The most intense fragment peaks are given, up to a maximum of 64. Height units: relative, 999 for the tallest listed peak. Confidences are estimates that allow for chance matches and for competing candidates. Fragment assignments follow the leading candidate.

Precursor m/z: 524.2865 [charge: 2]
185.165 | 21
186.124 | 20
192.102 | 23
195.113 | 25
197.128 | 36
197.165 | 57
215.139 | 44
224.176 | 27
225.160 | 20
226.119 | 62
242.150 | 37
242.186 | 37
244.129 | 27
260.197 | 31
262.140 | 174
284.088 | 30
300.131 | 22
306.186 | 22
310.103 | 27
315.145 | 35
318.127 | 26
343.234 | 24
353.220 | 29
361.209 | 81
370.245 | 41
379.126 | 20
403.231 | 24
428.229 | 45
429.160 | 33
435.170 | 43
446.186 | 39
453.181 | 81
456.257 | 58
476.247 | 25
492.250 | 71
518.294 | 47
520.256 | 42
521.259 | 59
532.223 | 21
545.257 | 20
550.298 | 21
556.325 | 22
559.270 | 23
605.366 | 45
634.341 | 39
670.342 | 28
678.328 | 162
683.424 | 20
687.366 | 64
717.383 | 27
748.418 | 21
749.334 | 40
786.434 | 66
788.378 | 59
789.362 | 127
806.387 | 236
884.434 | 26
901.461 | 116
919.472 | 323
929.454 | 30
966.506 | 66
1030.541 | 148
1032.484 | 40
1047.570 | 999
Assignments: {"262.140": "y2 +DK", "361.209": "y3 +V", "492.250": "y4 +M", "678.328": "y5 +W", "806.387": "y6 +Q", "919.472": "y7 +L", "242.186": "b2 +KL", "370.245": "b3 +Q", "556.325": "b4 +W", "687.366": "b5 +M", "786.434": "b6 +V", "901.461": "b7 +D", "244.129": "y2-H2O", "788.378": "y6-H2O", "789.362": "y6-NH3", "224.176": "b2-H2O", "225.160": "b2-NH3", "353.220": "b3-NH3", "670.342": "b5-NH3", "884.434": "b7-NH3", "1047.570": "precursor", "428.229": "int(LQW)", "446.186": "int(QWM)", "532.223": "int(WMVD)", "545.257": "int(QWMV)", "559.270": "int(LQWM)"}
Putative IDs: {"KLQWMVDK": "very strong"}
Mods: none | Calculated monoisotopic mass: 1046.5583 Da | Share of listed intensity explained: 66% | Cleavages seen: 7 of 7 | Species: Saccharomyces cerevisiae | Stretches of unproven order: none

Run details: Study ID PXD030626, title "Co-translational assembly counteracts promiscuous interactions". In terms of species, the sample is from Saccharomyces cerevisiae. The sample: material: affinity pull-down eluate. Proteins were subjected to digestion with trypsin. Data were collected on Orbitrap Fusion Lumos. Multiply charged fragments may be listed at their singly charged m/z, since the data were charge-deconvoluted.